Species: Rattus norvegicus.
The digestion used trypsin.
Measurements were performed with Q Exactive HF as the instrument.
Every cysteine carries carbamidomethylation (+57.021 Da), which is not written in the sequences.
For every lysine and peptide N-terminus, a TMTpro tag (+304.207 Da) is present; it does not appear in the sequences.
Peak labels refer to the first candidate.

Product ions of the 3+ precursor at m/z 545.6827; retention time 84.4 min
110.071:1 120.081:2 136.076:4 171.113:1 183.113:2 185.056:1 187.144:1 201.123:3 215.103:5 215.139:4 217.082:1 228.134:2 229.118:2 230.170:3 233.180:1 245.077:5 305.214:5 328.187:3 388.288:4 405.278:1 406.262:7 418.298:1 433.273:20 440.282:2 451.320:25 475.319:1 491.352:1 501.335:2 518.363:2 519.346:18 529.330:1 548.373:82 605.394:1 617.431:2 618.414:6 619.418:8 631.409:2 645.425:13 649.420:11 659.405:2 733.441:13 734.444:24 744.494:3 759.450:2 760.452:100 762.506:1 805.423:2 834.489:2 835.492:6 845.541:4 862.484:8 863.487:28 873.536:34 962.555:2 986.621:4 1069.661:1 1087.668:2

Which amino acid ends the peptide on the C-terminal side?
Lysine (K).

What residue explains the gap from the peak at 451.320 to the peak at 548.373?
A difference of 97.053 is observed; it matches proline (P), residue mass 97.053.

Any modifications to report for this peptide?
None to report.

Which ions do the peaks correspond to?
187.144: internal-LT-CO
201.123: internal-DL-CO
215.103: internal-VD
215.139: internal-LT
229.118: internal-DL
305.214: cleaved tag
328.187: internal-LVD
405.278: a1
433.273: b1
451.320: y1
518.363: a2
529.330: b2-NH3
548.373: y2
617.431: a3
631.409: y3-H2O
645.425: b3
649.420: y3
744.494: y4-H2O
760.452: b4
762.506: y4
845.541: a5
873.536: b5
986.621: b6
1069.661: b7-H2O
1087.668: b7

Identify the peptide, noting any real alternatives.
QLVDLLTPK
Match probability: 99%
Also possible: -

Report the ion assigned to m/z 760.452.
Peak at m/z 760.452, assigned b4: the first 4 residues (QLVD), charge 1+.